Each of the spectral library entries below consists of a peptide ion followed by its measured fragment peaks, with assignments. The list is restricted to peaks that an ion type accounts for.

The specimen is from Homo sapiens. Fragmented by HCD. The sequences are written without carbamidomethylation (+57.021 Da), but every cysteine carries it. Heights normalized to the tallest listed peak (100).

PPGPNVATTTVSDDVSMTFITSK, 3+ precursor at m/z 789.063
* 1352.647   28 <b14>
* 1330.633   32 <y12>
* 1243.601   16 <y11>
* 1128.569   17 <y10>
* 1035.556   42 <b11>
* 1017.548   10 <b11-18>
* 1013.543   17 <y9>
* 936.487   45 <b10>
* 918.476   60 <b10-18>
* 914.474   100 <y8>
* 896.464   7 <y8-18>
* 835.440   19 <b9>
* 827.442   28 <y7>
* 817.428   19 <b9-18>
* 734.390   21 <b8>
* 716.383   8 <b8-18>
* 696.399   32 <y6>
* 633.342   25 <b7>
* 595.351   22 <y5>
* 562.303   29 <b6>
* 448.281   21 <y4>
* 417.165   16 <int VSDD>
* 335.195   45 <y3>
* 318.096   37 <int SDD>
* 234.147   15 <y2>
* 203.068   10 <int SD>
* 187.109   12 <int VS>
* 147.114   7 <y1>
* 129.104   9 <y1-18>
How sure: 99%